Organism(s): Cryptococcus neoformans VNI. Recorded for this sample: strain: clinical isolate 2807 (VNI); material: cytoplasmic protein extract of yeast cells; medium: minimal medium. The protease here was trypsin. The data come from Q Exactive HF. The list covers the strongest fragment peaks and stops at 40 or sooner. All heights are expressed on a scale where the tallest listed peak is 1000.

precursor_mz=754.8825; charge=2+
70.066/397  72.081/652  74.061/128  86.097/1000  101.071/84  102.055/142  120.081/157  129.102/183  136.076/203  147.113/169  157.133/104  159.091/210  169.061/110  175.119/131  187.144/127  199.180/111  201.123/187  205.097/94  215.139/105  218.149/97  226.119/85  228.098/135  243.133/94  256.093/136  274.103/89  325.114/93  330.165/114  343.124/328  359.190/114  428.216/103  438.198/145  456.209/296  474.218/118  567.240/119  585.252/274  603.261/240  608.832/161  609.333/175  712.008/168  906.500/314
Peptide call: DGTSLEPLSSFSLR
Posterior probability: 90%
Chemical formula: C65H105N17O24 | Monoisotopic mass: 1507.7518 Da | Explained intensity: 59% | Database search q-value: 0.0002 | Source protein: DNA damage-binding protein 1 (CNAG_03173, J9VXJ4) | Taxon: Cryptococcus neoformans | Residues the ladder does not order: D1-T3, S4-L5, P7-S9, S10-L13
Ion assignments: 175.119: y1; 609.333: y5; 906.500: y8; 274.103: b3; 474.218: b5; 603.261: b6; 256.093: b3-H2O; 343.124: b4-H2O; 456.209: b5-H2O; 585.252: b6-H2O; 201.123: int. SL; 215.139: int. LE-CO; 243.133: int. LE; 330.165: int. SLE; 359.190: int. GTSL; 70.066: imm P; 74.061: imm T; 86.097: imm L/I; 102.055: imm E; 120.081: imm F